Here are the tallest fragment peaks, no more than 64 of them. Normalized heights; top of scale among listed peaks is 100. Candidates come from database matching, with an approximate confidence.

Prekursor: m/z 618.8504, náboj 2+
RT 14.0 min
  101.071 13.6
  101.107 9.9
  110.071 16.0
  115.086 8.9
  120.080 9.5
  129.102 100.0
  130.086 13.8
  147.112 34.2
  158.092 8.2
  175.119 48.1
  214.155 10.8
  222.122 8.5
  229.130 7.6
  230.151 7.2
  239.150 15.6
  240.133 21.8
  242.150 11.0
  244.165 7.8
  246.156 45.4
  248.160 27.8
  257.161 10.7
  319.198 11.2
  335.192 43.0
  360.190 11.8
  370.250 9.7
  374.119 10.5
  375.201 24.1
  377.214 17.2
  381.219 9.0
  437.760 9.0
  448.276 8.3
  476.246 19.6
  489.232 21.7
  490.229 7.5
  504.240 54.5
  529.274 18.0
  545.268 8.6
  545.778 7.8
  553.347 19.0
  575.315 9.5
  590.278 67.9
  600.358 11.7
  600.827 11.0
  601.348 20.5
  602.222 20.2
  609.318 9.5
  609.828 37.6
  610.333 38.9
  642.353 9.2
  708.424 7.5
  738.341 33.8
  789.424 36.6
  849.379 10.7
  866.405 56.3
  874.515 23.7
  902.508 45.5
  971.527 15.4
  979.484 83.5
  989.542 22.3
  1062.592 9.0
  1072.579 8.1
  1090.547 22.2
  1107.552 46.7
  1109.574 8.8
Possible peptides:
1. KREDIFISTK [0.99]
PTMs: none
Formula: C55H93N15O17
Theoretical neutral mass: 1235.6874 Da
Error: -0.9 ppm
Cleavages seen: 6 of 9
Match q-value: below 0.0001
Source protein: Aldo/keto reductase (Amuc_1807, B2UN14)
Explained peaks: 147.11 = y1, 248.16 = y2, 335.19 = y3, 448.28 = y4, 708.42 = y6, 529.27 = b4, 642.35 = b5, 789.42 = b6, 902.51 = b7, 989.54 = b8, 129.10 = y1-H2O, 130.09 = y1-NH3, 230.15 = y2-H2O, 971.53 = b8-H2O, 1072.58 = b9-H2O, 101.11 = a1, 874.52 = a7, 610.33 = parent-NH3++, 120.08 = immonium F

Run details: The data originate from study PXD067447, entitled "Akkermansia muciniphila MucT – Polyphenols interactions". Organism(s): Akkermansia muciniphila ATCC BAA-835. The protease here was trypsin. Recorded with HCD fragmentation (instrument: Orbitrap Exploris 480).